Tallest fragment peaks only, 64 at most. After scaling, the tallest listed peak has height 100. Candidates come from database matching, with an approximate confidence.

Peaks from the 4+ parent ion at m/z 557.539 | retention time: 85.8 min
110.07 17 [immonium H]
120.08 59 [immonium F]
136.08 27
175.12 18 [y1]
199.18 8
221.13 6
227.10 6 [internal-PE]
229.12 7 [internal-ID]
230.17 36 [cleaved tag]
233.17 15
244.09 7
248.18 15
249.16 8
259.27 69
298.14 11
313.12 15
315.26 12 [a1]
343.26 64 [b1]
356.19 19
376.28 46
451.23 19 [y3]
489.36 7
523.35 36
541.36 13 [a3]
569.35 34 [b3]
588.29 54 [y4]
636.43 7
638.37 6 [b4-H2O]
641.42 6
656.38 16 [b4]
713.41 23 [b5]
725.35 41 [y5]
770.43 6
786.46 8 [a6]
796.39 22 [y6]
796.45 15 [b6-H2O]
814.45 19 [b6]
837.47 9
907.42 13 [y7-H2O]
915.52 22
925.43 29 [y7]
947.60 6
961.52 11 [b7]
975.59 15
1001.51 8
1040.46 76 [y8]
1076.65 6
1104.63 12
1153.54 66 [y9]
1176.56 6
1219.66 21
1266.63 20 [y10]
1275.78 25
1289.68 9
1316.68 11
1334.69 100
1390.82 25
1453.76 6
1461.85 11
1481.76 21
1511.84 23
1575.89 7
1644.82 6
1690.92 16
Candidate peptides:
- [+229.1629]-LPESGTFIIDEAHHFER	99%
Formula: C98[13C]4H152N25[15N]O30 | Theoretical neutral mass: 2226.1272 Da | Intensity explained: 51% | Bonds covered: 14 of 16 | From protein: 3'-5' exonuclease DinG (dinG, P54394) | Position in protein: 453-469 | Organism: Bacillus subtilis | Order not fixed by the main ion series: P2-E3, F15-E16

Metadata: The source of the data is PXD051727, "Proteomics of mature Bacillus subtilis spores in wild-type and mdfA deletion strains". The sample is from Bacillus subtilis PY79. Sample conditions: strain: PY79; material: mature spores; extract: high pH reversed-phase peptide fraction; fraction: 3. Digestion protease: trypsin. Recorded on Orbitrap Fusion.